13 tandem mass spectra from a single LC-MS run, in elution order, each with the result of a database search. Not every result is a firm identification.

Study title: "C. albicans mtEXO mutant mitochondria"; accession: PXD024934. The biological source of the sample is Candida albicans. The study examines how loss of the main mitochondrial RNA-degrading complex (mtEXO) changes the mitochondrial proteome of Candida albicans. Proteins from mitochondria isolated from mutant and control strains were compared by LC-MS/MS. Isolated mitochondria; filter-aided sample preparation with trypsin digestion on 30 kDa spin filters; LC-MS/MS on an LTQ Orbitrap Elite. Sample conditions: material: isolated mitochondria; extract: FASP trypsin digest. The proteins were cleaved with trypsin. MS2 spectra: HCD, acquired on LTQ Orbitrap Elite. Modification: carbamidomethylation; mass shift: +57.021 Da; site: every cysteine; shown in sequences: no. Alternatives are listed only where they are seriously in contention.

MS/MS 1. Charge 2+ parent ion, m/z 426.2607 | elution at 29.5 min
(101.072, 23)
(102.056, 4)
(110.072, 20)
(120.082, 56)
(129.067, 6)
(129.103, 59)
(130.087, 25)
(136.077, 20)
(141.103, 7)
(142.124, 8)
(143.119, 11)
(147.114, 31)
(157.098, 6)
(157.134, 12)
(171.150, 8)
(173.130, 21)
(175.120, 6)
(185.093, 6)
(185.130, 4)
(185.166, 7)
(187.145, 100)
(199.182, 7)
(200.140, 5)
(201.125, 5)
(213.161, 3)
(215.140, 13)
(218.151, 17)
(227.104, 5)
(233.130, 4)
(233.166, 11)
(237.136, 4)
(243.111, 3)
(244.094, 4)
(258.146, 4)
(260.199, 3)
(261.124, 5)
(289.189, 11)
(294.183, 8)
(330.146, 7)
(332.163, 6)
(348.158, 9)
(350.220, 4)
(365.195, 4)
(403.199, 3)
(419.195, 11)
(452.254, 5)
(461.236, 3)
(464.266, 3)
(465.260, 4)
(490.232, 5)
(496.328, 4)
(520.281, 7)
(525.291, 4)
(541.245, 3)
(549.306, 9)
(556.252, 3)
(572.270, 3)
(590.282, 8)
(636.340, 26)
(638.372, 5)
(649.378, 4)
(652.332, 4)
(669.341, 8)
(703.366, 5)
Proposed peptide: GANLHVIK
Chance of being right: 50%
Fragment ions: 101.072: a2, 110.072: imm(H), 129.067: b2, 129.103: y1-H2O, 130.087: y1-NH3, 147.114: y1, 243.111: b3, 260.199: y2, 496.328: y4

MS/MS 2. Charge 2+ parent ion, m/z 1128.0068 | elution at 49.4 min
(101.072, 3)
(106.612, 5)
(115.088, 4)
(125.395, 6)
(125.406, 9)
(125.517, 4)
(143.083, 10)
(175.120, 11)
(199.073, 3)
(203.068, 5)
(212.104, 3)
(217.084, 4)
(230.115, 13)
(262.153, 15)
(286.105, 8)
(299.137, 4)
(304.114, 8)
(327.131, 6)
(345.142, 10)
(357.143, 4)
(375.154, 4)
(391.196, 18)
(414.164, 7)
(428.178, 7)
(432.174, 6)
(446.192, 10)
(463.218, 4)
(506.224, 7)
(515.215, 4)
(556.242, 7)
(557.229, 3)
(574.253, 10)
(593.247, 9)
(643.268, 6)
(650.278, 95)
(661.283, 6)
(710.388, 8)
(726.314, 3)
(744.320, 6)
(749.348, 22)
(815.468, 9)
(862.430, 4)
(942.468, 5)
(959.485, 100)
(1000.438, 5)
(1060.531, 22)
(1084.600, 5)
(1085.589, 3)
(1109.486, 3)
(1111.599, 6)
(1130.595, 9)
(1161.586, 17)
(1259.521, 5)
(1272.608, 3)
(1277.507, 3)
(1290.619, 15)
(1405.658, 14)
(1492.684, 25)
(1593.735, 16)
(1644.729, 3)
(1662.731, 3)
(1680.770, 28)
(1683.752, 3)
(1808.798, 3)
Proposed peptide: AASDTQSTSDETTPLVGSDESR as its M+1 isotope
Chance of being right: 99%
Fragment ions: 101.072: imm(Q), 115.088: a2, 143.083: b2, 175.120: y1, 199.073: internal DT-H2O, 203.068: internal SD, 212.104: b3-H2O, 217.084: internal DT, 230.115: b3, 262.153: y2, 286.105: internal SDT-H2O, 304.114: internal SDT, 327.131: b4-H2O, 345.142: b4, 375.154: internal ASDT, 391.196: y3, 428.178: b5-H2O, 432.174: internal SDTQ, 446.192: b5, 506.224: y4, 556.242: b6-H2O, 557.229: b6-NH3, 574.253: b6, 643.268: b7-H2O, 650.278: y6, 661.283: b7, 744.320: b8-H2O, 749.348: y7, 862.430: y8, 959.485: y9, 1060.531: y10, 1161.586: y11, 1272.608: y12-H2O, 1290.619: y12, 1405.658: y13, 1492.684: y14, 1593.735: y15, 1644.729: b17-NH3, 1680.770: y16

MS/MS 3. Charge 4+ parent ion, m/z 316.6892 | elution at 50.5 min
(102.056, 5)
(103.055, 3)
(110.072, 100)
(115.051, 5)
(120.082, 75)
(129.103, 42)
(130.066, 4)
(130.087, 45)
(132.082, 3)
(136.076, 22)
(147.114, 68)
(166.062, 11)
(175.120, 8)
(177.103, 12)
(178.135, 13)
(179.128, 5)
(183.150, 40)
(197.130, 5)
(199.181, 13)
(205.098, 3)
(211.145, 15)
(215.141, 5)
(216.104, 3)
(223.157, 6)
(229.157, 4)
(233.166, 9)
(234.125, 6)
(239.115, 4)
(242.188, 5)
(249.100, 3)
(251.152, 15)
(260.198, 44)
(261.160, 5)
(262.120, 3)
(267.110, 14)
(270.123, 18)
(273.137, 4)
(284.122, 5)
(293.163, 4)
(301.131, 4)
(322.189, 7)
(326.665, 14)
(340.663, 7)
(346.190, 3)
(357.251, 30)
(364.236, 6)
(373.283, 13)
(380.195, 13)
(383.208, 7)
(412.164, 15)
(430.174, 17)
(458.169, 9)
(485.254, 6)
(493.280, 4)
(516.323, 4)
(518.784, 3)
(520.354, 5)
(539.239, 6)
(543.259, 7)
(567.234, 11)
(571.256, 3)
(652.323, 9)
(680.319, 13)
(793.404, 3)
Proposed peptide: LIHEYHIPLK as its M+1 isotope
Chance of being right: 99%
Fragment ions: 102.056: imm(E), 110.072: imm(H), 129.103: y1-H2O, 130.087: y1-NH3, 136.076: imm(Y), 147.114: y1, 179.128: y3 2+, 199.181: a2, 242.188: y2-H2O, 260.198: y2, 346.190: y8 3+, 357.251: y3, 364.236: b3, 380.195: internal IHE, 412.164: internal HEY-H2O, 430.174: internal HEY, 493.280: b4, 518.784: y8 2+, 543.259: internal IHEY, 567.234: internal HEYH, 793.404: b6

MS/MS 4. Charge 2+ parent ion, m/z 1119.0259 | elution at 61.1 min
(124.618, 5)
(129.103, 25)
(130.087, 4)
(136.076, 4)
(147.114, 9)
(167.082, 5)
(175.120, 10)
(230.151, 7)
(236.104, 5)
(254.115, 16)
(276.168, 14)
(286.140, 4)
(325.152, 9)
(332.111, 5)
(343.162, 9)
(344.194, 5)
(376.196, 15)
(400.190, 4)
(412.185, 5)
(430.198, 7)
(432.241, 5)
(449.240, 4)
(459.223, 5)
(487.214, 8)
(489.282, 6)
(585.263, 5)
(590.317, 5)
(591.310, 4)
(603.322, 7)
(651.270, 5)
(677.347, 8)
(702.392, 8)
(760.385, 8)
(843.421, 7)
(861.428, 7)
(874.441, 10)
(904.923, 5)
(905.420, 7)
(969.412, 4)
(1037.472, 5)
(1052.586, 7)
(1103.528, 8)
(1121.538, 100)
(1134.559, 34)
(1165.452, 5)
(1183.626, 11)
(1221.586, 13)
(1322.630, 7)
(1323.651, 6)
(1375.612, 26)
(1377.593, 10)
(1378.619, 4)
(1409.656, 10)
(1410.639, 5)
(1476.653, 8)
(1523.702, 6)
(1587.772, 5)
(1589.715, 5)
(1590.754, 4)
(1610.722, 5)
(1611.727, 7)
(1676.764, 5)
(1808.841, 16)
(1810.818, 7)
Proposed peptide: TKNDTSLTPLEQQEEDEMK as its M+1 isotope
Chance of being right: 99%
Fragment ions: 129.103: y1-H2O, 130.087: y1-NH3, 147.114: y1, 230.151: b2, 344.194: b3, 459.223: b4, 651.270: y5, 760.385: b7, 843.421: b8-H2O, 861.428: b8, 1165.452: y9, 1375.612: y11, 1476.653: y12, 1589.715: y13, 1676.764: y14

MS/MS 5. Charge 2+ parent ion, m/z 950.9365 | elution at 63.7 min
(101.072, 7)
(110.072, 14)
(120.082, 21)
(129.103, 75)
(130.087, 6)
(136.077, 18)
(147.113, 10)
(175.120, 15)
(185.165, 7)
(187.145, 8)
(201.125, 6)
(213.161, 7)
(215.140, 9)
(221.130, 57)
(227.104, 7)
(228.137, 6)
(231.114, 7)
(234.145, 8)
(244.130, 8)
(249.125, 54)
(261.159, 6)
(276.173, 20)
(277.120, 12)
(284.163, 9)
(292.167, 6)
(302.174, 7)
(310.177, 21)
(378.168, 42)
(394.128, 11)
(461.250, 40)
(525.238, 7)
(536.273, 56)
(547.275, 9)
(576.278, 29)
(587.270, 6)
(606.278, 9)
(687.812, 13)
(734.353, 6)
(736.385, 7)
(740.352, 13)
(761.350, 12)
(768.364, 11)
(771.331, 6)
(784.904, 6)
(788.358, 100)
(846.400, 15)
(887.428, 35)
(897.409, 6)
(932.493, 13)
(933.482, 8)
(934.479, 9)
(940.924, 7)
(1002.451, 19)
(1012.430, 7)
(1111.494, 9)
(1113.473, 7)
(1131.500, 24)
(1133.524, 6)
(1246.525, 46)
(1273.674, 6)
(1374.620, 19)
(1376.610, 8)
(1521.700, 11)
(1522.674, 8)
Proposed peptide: TFEFKDEDVPDDTANR as its M+2 isotope
Chance of being right: 99%
Fragment ions: 120.082: imm(F), 175.120: y1, 221.130: a2, 231.114: b2-H2O, 244.130: internal KD, 249.125: b2, 276.173: internal FK, 277.120: internal FE, 378.168: b3, 461.250: y4, 525.238: b4, 576.278: y5, 687.812: y12 2+, 761.350: y13 2+, 768.364: b6, 771.331: y7-NH3, 788.358: y7, 887.428: y8, 897.409: b7, 940.924: prec-H2O 2+, 1002.451: y9, 1012.430: b8, 1111.494: b9, 1131.500: y10, 1246.525: y11, 1374.620: y12, 1521.700: y13

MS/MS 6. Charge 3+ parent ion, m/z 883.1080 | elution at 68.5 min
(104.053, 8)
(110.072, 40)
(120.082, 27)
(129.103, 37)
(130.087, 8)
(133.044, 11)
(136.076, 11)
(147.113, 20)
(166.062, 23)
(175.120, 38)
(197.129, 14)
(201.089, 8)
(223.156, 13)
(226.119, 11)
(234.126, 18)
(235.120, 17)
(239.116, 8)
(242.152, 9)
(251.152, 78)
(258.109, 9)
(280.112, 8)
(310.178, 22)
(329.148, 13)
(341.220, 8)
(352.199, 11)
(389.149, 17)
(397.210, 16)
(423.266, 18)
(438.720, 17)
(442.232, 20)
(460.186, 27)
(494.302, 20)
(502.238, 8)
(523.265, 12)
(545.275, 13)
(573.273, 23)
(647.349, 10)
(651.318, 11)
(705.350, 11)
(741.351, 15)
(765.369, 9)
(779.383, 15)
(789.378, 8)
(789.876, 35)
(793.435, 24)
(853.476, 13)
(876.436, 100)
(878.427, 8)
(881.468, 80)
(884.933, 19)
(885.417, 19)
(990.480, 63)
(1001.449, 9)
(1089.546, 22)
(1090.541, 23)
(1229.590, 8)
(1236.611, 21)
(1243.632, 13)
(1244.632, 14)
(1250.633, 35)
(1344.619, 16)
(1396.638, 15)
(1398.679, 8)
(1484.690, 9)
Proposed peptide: LHTATKPDSQGLCFVNPQQSNFR as its M+2 isotope
Chance of being right: 99%
Fragment ions: 110.072: imm(H), 120.082: imm(F), 133.044: imm(C(cam)), 175.120: y1, 223.156: a2, 251.152: b2, 352.199: b3, 438.720: y7 2+, 442.232: internal TKPD, 523.265: y4, 545.275: y9 2+, 651.318: y5, 705.350: b13 2+, 765.369: y20 3+, 779.383: y6, 876.436: y7, 990.480: y8, 1089.546: y9, 1090.541: y9 isotope, 1236.611: y10, 1396.638: y11

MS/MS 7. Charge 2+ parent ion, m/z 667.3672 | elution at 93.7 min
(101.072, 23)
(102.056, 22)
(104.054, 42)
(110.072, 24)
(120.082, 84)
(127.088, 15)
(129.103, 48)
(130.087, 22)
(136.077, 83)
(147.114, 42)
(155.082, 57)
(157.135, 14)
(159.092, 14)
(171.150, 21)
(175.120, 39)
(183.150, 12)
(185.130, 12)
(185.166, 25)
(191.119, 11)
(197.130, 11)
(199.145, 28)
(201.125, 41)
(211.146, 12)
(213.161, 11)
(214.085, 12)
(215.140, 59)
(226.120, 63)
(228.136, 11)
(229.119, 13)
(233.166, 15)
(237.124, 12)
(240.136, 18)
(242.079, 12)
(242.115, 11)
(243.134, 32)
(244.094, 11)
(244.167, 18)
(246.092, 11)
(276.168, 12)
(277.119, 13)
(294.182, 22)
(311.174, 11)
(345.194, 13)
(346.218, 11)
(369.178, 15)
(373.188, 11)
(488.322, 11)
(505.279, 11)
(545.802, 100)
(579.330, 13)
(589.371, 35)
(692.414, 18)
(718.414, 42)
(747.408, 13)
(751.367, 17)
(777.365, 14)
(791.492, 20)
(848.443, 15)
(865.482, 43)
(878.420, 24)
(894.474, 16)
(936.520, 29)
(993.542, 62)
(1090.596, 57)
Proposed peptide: LEPGAFETIVTR as its M+1 isotope
Chance of being right: 99%
Fragment ions: 102.056: imm(E), 120.082: imm(F), 175.120: y1, 215.140: a2, 226.120: internal PGA, 243.134: b2, 276.168: y2, 373.188: internal PGAF, 488.322: y4, 545.802: y10 2+, 589.371: y5, 718.414: y6, 865.482: y7, 936.520: y8, 993.542: y9, 1090.596: y10

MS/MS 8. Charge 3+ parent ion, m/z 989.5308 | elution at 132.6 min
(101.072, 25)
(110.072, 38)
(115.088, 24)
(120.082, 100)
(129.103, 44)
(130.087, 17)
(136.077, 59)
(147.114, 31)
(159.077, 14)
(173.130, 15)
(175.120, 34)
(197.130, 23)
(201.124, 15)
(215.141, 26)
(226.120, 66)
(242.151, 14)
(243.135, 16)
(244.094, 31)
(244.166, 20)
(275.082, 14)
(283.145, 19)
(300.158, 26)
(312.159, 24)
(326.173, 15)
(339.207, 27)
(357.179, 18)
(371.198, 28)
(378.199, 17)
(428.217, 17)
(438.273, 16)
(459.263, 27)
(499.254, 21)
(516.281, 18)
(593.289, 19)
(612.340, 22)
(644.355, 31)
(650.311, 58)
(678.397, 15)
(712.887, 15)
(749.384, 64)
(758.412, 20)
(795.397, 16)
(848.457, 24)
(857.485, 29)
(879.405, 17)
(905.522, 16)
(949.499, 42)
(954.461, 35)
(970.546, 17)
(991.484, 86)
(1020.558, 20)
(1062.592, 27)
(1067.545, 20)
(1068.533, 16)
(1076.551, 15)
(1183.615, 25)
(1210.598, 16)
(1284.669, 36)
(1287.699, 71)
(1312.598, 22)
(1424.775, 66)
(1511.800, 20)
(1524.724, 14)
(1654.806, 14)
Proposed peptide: LQDALAPLGGGSSSPVDLPQITVVGSQSSGK as its M+1 isotope
Chance of being right: 90%
Fragment ions: 101.072: imm(Q), 129.103: y1-H2O, 130.087: y1-NH3, 147.114: y1, 242.151: b2, 300.158: internal DAL, 312.159: internal PVD, 326.173: internal DLP, 339.207: internal LPQ, 357.179: b3, 378.199: y4, 428.217: b4, 593.289: y6, 612.340: b6, 644.355: y13 2+, 650.311: y7, 749.384: y8, 758.412: y15 2+, 848.457: y9, 949.499: y10, 1062.592: y11, 1287.699: y13

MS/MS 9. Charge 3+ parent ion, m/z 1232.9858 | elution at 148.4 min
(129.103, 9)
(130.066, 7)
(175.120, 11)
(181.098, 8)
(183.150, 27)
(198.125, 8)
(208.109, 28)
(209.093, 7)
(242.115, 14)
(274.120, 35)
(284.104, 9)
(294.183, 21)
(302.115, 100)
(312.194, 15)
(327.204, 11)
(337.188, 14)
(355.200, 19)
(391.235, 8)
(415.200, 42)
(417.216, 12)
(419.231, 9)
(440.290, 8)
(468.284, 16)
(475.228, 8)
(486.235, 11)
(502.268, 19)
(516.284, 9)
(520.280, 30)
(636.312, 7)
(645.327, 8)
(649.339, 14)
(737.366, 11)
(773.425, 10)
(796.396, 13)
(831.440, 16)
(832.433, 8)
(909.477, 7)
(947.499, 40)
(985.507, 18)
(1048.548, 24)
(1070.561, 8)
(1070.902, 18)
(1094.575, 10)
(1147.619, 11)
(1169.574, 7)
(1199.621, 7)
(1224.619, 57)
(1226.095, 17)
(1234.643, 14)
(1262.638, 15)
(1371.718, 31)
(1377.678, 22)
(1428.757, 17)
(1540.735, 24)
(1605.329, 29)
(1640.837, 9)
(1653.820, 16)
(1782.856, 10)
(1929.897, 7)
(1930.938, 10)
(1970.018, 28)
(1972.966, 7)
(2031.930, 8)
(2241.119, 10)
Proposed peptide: DWIAPGSILPTFAVEKPPVVQVQEFDKVEGNER as its M+2 isotope
Chance of being right: 90%
Fragment ions: 175.120: y1, 242.115: internal PGS, 274.120: a2, 284.104: b2-H2O, 294.183: internal PPV, 302.115: b2, 312.194: internal LPT, 327.204: internal VVQ, 337.188: internal EKP-H2O, 355.200: internal EKP, 415.200: b3, 417.216: internal PTFA, 419.231: internal TFAV, 468.284: internal PGSIL, 475.228: y4, 486.235: b4, 516.284: internal PTFAV, 645.327: internal PTFAVE, 831.440: y7, 985.507: y17 2+, 1371.718: y24 2+, 1970.018: y17

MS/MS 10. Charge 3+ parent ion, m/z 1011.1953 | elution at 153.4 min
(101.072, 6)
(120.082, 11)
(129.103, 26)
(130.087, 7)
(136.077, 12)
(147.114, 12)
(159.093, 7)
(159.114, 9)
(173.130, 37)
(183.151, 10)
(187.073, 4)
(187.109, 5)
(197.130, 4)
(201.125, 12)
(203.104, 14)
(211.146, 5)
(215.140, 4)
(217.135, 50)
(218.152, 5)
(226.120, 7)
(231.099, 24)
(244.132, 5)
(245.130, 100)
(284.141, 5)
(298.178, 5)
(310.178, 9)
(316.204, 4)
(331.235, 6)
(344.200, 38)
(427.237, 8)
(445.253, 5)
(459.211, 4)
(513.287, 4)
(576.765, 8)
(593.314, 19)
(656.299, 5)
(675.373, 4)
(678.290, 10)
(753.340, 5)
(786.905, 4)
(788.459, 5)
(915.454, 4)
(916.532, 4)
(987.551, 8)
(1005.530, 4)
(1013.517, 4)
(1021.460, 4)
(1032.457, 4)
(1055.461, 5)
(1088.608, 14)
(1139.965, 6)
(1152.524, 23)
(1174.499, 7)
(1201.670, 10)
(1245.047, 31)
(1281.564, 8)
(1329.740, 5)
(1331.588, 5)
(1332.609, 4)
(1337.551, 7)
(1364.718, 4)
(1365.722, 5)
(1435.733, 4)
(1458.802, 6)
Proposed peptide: TELDDKNSELADKIEQLTAQLNTELAK as its M+1 isotope
Chance of being right: 99%
Fragment ions: 101.072: imm(Q), 129.103: y1-H2O, 130.087: y1-NH3, 147.114: y1, 201.125: y2-NH3, 203.104: a2, 218.152: y2, 231.099: b2, 331.235: y3, 459.211: b4, 675.373: y6, 786.905: b14 2+, 788.459: y7, 915.454: b16 2+, 916.532: y8, 987.551: y9, 1013.517: b18-H2O 2+, 1032.457: b9, 1088.608: y10, 1201.670: y11, 1329.740: y12, 1331.588: b12, 1458.802: y13

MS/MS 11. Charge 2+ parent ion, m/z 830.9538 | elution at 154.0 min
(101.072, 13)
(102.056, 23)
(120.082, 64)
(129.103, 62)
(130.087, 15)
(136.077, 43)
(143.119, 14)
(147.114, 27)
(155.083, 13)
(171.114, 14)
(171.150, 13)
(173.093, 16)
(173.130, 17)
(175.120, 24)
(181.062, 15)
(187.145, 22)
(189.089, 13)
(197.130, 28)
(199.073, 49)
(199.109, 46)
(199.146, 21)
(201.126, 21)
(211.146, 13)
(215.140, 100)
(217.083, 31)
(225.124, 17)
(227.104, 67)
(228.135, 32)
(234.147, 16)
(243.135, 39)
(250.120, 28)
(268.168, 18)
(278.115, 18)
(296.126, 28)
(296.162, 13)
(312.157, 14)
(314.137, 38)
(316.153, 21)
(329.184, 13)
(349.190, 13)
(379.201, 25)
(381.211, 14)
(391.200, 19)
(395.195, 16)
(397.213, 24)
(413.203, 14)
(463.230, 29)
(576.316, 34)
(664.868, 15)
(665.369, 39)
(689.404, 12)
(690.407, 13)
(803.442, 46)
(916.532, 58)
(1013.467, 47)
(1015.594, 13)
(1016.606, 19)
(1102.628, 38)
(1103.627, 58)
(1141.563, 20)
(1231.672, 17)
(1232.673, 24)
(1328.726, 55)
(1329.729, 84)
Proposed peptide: ESLPESVLNLLNSSR as its M+3 isotope
Chance of being right: 99%
Fragment ions: 102.056: a1, 175.120: y1, 189.089: a2, 199.073: b2-H2O, 217.083: b2, 296.126: internal PES-H2O, 312.157: b3-H2O, 314.137: internal PES, 316.153: internal ESV, 349.190: y3, 413.203: internal PESV, 463.230: y4, 576.316: y5, 664.868: y12 2+, 665.369: y12 2+ isotope, 689.404: y6, 690.407: y6 isotope, 803.442: y7, 916.532: y8, 1015.594: y9, 1016.606: y9 isotope, 1102.628: y10, 1103.627: y10 isotope, 1231.672: y11, 1232.673: y11 isotope, 1328.726: y12, 1329.729: y12 isotope

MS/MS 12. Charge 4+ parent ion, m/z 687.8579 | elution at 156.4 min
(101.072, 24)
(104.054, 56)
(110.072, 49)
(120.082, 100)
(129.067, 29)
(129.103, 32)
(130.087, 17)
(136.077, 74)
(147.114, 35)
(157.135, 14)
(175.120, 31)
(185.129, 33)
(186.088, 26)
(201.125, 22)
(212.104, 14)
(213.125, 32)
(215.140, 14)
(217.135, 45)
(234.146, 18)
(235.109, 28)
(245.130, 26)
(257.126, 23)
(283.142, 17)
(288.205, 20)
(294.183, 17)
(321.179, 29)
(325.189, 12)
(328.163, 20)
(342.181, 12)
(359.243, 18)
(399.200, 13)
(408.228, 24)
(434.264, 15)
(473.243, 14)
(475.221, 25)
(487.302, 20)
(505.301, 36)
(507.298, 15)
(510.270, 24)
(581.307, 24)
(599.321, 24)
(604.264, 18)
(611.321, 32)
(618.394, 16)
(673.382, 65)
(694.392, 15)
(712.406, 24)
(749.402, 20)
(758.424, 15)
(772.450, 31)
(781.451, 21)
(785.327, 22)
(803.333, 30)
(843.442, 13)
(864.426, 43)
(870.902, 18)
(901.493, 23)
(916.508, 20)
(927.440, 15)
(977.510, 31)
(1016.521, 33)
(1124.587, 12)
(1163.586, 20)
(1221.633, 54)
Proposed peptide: DFTHSNTLSTQELHELIYIALSSK as its M+1 isotope
Chance of being right: 99%
Fragment ions: 101.072: imm(Q), 110.072: imm(H), 120.082: imm(F), 129.103: y1-H2O, 130.087: y1-NH3, 136.077: imm(Y), 147.114: y1, 234.146: y2, 235.109: a2, 321.179: y3, 434.264: y4, 505.301: y5, 758.424: y13 2+, 781.451: y7, 785.327: b7-H2O, 803.333: b7, 870.902: b15 2+, 916.508: y16 2+, 927.440: b16 2+

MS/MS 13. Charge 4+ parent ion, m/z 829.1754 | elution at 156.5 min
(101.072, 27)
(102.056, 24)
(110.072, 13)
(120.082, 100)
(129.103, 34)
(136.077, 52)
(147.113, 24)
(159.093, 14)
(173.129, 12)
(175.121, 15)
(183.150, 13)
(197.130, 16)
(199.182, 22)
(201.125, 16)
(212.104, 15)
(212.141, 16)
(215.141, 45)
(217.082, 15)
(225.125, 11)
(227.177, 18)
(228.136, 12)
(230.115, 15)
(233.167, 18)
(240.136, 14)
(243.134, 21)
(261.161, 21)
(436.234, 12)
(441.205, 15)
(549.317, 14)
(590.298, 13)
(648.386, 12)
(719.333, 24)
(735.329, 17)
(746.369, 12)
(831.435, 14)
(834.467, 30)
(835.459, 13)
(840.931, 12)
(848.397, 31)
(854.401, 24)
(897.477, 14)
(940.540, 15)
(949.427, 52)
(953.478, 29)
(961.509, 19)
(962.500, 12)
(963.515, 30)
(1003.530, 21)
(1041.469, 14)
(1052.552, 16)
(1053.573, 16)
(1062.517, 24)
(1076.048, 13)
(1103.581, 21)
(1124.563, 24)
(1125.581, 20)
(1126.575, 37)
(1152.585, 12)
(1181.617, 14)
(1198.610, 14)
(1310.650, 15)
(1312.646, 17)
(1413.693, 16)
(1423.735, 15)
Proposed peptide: DRPNLEEVVEELKELGATQVITEEQNNSK as its M+2 isotope
Chance of being right: 90%
Fragment ions: 101.072: imm(Q), 102.056: imm(E), 129.103: y1-H2O, 147.113: y1, 212.104: internal GAT-H2O, 230.115: internal GAT, 590.298: y5, 719.333: y6, 840.931: b14 2+, 848.397: y7, 854.401: b7, 897.477: b15 2+, 949.427: y8, 953.478: b8, 961.509: b17 2+, 1003.530: b18-NH3 2+, 1052.552: b9, 1062.517: y9, 1076.048: b19 2+, 1125.581: b20 2+, 1310.650: b11, 1423.735: b12